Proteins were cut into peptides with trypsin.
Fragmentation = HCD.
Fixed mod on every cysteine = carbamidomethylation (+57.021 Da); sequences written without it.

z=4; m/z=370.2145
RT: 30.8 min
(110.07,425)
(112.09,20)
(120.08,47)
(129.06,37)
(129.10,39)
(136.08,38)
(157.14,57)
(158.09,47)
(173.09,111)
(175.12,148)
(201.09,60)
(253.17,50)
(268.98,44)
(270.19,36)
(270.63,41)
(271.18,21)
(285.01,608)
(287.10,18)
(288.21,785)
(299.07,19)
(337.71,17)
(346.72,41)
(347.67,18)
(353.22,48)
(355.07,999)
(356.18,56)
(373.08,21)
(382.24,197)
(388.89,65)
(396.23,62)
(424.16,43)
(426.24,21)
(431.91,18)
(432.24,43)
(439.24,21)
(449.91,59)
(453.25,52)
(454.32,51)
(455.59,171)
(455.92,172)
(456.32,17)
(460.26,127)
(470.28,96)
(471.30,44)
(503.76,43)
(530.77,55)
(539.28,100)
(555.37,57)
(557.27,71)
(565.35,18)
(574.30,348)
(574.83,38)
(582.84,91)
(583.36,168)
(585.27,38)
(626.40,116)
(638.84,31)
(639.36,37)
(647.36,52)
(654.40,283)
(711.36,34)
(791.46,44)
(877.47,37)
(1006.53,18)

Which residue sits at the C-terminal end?
Residue: arginine (R).

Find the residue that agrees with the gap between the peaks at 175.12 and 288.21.
For a gap of 113.09, the match is leucine or isoleucine (L/I), with residue mass 113.08.

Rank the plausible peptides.
LAELRLAHNGDLR (99%)

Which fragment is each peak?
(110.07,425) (imm(H))
(112.09,20) (imm(R-17))
(120.08,47) (unassigned)
(129.06,37) (unassigned)
(129.10,39) (unassigned)
(136.08,38) (unassigned)
(157.14,57) (a2)
(158.09,47) (y1-17)
(173.09,111) (internal AE-28)
(175.12,148) (y1)
(201.09,60) (internal AE)
(253.17,50) (unassigned)
(268.98,44) (unassigned)
(270.19,36) (y2-18)
(270.63,41) (unassigned)
(271.18,21) (y2-17)
(285.01,608) (unassigned)
(287.10,18) (internal NGD)
(288.21,785) (y2)
(299.07,19) (unassigned)
(337.71,17) (unassigned)
(346.72,41) (unassigned)
(347.67,18) (y6-17^2)
(353.22,48) (unassigned)
(355.07,999) (unassigned)
(356.18,56) (y6^2)
(373.08,21) (unassigned)
(382.24,197) (unassigned)
(388.89,65) (y10^3)
(396.23,62) (unassigned)
(424.16,43) (internal HNGD)
(426.24,21) (unassigned)
(431.91,18) (y11^3)
(432.24,43) (unassigned)
(439.24,21) (y8-18^2)
(449.91,59) (unassigned)
(453.25,52) (unassigned)
(454.32,51) (internal LRLA)
(455.59,171) (y12^3)
(455.92,172) (y12^3 13C)
(456.32,17) (unassigned)
(460.26,127) (y4)
(470.28,96) (internal AELR)
(471.30,44) (unassigned)
(503.76,43) (unassigned)
(530.77,55) (unassigned)
(539.28,100) (unassigned)
(555.37,57) (a5)
(557.27,71) (y5-17)
(565.35,18) (b5-18)
(574.30,348) (y5)
(574.83,38) (unassigned)
(582.84,91) (y10^2)
(583.36,168) (b5)
(585.27,38) (unassigned)
(626.40,116) (unassigned)
(638.84,31) (y11-17^2)
(639.36,37) (unassigned)
(647.36,52) (y11^2)
(654.40,283) (unassigned)
(711.36,34) (y6)
(791.46,44) (unassigned)
(877.47,37) (y8-18)
(1006.53,18) (unassigned)

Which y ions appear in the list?
y1, y2, y4, y5, y6, y10, y11 and y12.

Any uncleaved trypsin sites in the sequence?
missed=1; after R5.